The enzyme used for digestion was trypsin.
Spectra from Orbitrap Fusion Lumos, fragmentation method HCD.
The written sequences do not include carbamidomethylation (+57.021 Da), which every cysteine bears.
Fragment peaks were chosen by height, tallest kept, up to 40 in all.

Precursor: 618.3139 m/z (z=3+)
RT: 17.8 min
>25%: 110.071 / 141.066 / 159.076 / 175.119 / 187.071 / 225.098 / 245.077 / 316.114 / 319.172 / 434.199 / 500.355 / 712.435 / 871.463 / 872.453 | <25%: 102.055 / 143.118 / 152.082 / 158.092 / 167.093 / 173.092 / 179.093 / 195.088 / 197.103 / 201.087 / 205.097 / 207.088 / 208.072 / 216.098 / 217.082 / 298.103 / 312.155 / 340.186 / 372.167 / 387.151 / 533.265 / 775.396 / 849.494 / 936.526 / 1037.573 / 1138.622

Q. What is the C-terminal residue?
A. Arginine, symbol R.

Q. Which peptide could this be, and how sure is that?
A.
1. SHFGASQTTSHPDVIIR [high]

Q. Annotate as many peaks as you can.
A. 225.10: b2 | 110.07: imm H | 712.44: y6 | 500.36: y4 | 175.12: y1 | 197.10: a2 | 936.53: y8 | 372.17: b3 | 849.49: y7 | 1037.57: y9 | 312.16: internal PDV | 1138.62: y10 | 207.09: b2-H2O | 158.09: y1-NH3 | 216.10: internal GAS

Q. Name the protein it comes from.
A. Basement membrane-specific heparan sulfate proteoglycan core protein-like (O3P69_003489, A0AAW0UHW4), residues 2197 to 2213.

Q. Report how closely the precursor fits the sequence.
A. Against the calculated m/z of 618.3149, the error is -1.6 ppm.

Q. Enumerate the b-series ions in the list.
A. b2 and b3.